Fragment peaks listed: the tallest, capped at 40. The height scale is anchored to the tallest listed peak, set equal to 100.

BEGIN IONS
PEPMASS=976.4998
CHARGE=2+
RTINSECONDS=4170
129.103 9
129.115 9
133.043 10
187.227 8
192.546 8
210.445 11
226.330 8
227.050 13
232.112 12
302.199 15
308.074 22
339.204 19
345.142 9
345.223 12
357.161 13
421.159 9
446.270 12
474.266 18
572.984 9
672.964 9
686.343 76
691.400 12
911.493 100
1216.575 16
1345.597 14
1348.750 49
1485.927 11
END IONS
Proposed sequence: C(+57.02)VDTGAPIQVPVGPDTLGR, probability 0.60
Observed mass: 1950.985 Da
Annotation:
345.223  y3
446.270  y4
911.493  y9
1348.750  y13
133.043  a1
232.112  a2
339.204  internal-PIQ
345.142  internal-DTGA
129.115  imm(R)

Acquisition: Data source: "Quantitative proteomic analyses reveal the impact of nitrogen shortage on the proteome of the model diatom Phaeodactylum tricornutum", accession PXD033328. The sample is from Phaeodactylum tricornutum. The study provides a reference proteome of the model diatom Phaeodactylum tricornutum under nitrogen shortage. Cells were grown for 7 days in triplicate flasks in nitrogen-rich (10N10P) or nitrate-free (00N10P) artificial seawater medium, and proteomes were compared by label-free quantitative proteomics. The sample: strain: Pt1 CCMP2561; material: cells; time: 7 days. The enzyme used for digestion was trypsin. Instrument: Q Exactive HF; fragmentation: HCD.